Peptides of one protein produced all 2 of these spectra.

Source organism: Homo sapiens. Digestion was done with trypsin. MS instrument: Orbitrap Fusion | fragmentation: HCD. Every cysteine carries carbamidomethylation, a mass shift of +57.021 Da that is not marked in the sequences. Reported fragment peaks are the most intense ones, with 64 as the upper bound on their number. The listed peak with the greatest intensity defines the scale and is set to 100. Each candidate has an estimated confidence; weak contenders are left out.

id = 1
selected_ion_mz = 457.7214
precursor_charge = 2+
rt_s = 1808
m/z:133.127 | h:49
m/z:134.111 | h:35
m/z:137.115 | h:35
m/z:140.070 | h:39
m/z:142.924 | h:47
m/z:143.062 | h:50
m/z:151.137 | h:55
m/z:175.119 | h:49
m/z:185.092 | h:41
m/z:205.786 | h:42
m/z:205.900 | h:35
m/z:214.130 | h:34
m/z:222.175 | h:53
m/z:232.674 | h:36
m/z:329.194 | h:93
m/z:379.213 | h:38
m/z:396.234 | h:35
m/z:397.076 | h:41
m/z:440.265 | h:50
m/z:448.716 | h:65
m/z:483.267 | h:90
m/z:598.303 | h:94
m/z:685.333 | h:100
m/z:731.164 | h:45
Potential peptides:
1. QTSDSSSAK(+4) | very strong, 99%
Assignments:
y1-H2O 133.127
y1-NH3 134.111
y1 151.137
y2 222.175
y4-NH3 379.213
y4 396.234
prec-H2O++ 448.716
y5 483.267
y6 598.303
y7 685.333

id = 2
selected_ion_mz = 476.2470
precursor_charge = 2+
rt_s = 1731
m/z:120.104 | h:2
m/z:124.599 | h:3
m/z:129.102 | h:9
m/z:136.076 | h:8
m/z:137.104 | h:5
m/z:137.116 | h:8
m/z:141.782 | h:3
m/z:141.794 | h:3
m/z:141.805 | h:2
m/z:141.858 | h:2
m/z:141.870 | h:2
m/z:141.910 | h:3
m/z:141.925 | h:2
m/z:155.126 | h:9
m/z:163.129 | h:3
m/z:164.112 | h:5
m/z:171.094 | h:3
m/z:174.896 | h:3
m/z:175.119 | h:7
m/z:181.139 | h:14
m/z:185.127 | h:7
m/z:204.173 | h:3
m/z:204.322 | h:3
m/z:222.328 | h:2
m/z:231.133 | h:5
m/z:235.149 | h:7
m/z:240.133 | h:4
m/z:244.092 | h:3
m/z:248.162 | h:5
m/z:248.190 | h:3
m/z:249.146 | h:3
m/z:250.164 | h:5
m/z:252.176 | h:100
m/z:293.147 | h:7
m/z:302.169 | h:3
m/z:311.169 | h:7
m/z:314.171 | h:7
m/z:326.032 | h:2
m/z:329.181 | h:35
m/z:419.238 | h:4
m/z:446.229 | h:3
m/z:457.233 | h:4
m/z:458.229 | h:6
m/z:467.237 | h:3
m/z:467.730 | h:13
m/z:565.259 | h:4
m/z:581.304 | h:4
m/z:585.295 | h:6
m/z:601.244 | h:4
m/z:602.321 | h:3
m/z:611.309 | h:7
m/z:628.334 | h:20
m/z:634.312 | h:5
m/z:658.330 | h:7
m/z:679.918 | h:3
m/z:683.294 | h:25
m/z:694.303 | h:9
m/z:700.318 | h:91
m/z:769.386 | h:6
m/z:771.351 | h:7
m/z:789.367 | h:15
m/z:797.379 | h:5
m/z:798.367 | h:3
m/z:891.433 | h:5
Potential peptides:
1. R(+6)MYQDAR(+6) | very strong, 99%
Assignments:
immonium Y 136.076
y1-H2O 163.129
y1-NH3 164.112
y1 181.139
y2-NH3 235.149
int(QD) 244.092
y2 252.176
b4++ 293.147
b3 457.233
prec-H2O++ 467.237
prec-NH3++ 467.730
b4 585.295
y5 658.330
b5-NH3 683.294
b5 700.318
b6 771.351
y6 789.367

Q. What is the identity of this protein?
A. Serine/threonine-protein kinase RIO1 (RIOK1, Q9BRS2).

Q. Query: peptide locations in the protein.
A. QTSDSSSAK (96-104), RMYQDAR (313-319).

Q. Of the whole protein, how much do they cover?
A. Sequence coverage: 16/568 residues, 3%.